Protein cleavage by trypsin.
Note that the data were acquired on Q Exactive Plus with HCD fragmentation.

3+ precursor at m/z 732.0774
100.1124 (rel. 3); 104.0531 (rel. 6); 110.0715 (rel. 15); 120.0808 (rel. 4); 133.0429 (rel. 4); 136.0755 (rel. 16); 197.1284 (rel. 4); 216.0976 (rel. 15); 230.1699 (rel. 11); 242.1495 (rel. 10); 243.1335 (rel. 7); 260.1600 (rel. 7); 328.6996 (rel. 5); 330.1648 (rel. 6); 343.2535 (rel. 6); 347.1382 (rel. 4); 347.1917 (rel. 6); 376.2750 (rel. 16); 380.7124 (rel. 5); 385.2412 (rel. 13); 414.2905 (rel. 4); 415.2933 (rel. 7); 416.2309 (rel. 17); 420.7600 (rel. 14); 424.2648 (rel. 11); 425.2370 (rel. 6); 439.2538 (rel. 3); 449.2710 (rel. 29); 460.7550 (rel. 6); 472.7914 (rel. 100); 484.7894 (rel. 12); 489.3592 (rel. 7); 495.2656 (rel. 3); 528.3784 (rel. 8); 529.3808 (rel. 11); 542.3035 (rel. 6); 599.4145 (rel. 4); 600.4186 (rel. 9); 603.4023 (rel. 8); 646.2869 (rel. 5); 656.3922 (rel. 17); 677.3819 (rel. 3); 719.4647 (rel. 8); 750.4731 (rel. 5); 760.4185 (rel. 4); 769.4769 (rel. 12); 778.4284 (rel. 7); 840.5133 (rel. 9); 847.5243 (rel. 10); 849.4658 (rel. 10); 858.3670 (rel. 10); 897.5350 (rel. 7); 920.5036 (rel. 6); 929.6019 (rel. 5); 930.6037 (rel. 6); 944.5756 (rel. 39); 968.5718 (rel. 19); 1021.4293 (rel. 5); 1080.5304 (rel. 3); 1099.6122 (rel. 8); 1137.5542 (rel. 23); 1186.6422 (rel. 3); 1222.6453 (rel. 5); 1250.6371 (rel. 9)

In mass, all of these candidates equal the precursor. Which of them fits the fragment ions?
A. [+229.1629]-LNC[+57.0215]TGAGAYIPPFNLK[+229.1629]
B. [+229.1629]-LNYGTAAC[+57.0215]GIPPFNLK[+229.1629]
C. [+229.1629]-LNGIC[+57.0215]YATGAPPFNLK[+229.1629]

It's B: [+229.1629]-LNYGTAAC[+57.0215]GIPPFNLK[+229.1629].

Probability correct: 99%
Marked peaks: y(6)++ = 472.7914, y(6) = 944.5756, b(9) = 1137.5542, immonium Y = 136.0755, y(1) = 376.2750, tag ion = 230.1699, y(5)++ = 424.2648, y(5) = 847.5243, b(6) = 849.4658, b(10) = 1250.6371, y(3) = 603.4023, y(2) = 489.3592, b(5) = 778.4284, b(7) = 920.5036, b(1) = 343.2535, y(4) = 750.4731, a(10) = 1222.6453, immonium C(cam) = 133.0429, b(5)-H2O = 760.4185, immonium F = 120.0808, b(8) = 1080.5304, b(4) = 677.3819